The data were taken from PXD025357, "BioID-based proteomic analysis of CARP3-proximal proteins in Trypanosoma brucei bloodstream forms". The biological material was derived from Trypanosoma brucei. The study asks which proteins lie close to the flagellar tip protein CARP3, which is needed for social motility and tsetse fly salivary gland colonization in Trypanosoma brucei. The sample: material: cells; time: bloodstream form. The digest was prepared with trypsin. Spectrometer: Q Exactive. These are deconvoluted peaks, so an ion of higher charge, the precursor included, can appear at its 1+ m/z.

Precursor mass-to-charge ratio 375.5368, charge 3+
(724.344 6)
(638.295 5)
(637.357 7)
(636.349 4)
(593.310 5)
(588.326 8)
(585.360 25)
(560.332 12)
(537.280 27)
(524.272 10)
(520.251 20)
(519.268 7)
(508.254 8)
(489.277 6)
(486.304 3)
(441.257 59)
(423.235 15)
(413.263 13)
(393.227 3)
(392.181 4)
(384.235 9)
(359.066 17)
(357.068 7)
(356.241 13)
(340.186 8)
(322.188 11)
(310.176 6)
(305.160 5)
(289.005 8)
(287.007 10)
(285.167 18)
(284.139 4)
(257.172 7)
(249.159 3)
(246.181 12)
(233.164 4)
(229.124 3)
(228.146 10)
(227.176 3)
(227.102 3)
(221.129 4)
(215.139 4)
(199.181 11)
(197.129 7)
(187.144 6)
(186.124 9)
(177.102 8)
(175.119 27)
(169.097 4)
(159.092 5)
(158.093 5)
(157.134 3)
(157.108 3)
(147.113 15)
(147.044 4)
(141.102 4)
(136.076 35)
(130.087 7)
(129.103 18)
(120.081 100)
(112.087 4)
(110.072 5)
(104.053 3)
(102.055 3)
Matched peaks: 120.081 = imm. F; 441.257 = b5; 175.119 = y1; 537.280 = y4; 520.251 = y4-NH3; 285.167 = b3; 423.235 = y3; 413.263 = a5; 356.241 = a4; 560.332 = a6; 322.188 = y2; 384.235 = b4; 588.326 = b6; 257.172 = a3; 519.268 = y4-H2O; 724.344 = y6-NH3; 305.160 = y2-NH3; 158.093 = y1-NH3; 112.087 = imm. R-NH3; 157.108 = y1-H2O
Hits: {"RGAVGFNTFR": 0.99}
Mods: none
Chemical formula: C50H77N17O13
Mass error: -0.1 ppm
Share of listed intensity explained: 53%
Observed mass: 1123.589 Da
Order not fixed by the main ion series: R1-A3